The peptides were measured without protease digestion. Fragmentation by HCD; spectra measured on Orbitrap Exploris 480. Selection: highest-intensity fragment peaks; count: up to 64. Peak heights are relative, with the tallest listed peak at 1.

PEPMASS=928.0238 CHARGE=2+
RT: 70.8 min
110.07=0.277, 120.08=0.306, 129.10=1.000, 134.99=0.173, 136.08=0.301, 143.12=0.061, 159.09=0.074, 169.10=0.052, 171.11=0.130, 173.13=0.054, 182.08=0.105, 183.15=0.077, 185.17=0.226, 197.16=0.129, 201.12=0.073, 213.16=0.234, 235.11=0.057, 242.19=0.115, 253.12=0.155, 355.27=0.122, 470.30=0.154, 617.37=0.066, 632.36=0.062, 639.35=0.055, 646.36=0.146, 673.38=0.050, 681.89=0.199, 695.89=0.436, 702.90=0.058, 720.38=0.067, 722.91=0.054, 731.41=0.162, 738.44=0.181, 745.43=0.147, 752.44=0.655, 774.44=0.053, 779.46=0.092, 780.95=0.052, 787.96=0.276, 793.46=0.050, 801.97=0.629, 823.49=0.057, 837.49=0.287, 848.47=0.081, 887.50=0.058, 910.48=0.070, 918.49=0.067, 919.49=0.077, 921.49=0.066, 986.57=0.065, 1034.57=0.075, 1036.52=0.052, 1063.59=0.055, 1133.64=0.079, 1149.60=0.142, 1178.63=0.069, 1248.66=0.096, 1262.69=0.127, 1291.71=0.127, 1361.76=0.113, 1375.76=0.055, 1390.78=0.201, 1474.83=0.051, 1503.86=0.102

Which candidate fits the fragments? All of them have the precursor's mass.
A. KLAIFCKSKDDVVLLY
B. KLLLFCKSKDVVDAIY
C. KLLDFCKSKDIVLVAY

C

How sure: almost certain
Peak assignments:
b13 2+ 752.44
b14 2+ 801.97
b12 2+ 695.89
Imm-F 120.08
Imm-Y 136.08
b15 2+ 837.49
internal IV 213.16
internal IV-CO 185.17
b12 1390.78
y2 253.12
b4 470.30
b11 2+ 646.36
internal VA 171.11
b11 1291.71
b3 355.27
b2 242.19
y1 182.08
b13 1503.86
b7 848.47
b8-NH3 isotope 919.49
b10 1178.63
b6 720.38
b8-NH3 918.49
b5 617.37
internal VA-CO 143.12
b9 1063.59
y7-H2O 774.44
b14-NH3 2+ 793.46